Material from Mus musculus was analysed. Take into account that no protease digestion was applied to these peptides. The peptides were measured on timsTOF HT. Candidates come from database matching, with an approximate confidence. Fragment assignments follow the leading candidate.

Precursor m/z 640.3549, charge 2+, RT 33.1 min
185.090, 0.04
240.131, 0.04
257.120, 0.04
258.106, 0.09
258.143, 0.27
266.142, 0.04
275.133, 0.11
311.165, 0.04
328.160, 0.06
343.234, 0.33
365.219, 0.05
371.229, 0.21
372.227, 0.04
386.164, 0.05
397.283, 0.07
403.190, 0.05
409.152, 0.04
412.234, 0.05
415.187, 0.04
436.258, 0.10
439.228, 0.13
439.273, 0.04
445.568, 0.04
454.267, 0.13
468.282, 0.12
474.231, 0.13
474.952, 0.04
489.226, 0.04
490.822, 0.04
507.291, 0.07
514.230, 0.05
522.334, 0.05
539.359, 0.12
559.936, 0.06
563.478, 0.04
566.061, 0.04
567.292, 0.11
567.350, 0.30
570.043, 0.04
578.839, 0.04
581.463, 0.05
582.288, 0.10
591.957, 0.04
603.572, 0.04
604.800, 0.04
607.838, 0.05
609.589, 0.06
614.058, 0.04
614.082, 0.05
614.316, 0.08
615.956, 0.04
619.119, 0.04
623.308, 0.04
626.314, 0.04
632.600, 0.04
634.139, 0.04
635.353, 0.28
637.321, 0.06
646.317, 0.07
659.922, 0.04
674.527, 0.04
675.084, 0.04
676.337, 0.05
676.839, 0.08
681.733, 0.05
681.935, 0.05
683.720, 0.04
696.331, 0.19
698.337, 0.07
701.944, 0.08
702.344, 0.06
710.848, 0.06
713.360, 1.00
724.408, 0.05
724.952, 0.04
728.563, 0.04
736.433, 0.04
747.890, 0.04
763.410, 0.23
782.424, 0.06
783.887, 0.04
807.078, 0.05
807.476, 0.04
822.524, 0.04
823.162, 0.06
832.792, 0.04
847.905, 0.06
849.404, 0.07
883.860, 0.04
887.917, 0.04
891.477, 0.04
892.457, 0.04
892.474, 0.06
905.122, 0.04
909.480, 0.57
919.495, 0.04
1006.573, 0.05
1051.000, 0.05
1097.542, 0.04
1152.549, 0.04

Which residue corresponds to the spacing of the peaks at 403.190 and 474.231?
The gap is 71.041, which matches alanine (A), residue mass 71.037.

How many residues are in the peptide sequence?
14 amino acid residues.

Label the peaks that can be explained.
y2 +QQ = 275.133 | y4 +GA = 403.190 | y5 +A = 474.231 | y8 +PAA = 713.360 | y10 +PV = 909.480 | b3 +SLG = 258.143 | b4 +I = 371.229 | b5 +P = 468.282 | b6 +V = 567.350 | y2-NH3 = 258.106 | y3-H2O = 328.160 | y4-NH3 = 386.164 | y8-NH3 = 696.331 | y10-NH3 = 892.457 | b3-H2O = 240.131 | a4 = 343.234 | int(PVPA) = 365.219 | int(PVPAA) = 436.258 | int(PAAAGA) = 439.228 | int(PVPAAA) = 507.291

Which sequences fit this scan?
SLGIPVPAAAGAQQ (very strong)

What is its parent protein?
Casein kinase II subunit alpha (Csnk2a1, Q60737), residues 378 to 391.

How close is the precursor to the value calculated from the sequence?
Calculated m/z 640.3539 implies an error of +1.6 ppm.

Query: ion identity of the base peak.
m/z 713.360 is labelled y8, which refers to the last 8 residues (PAAAGAQQ), charge 1+.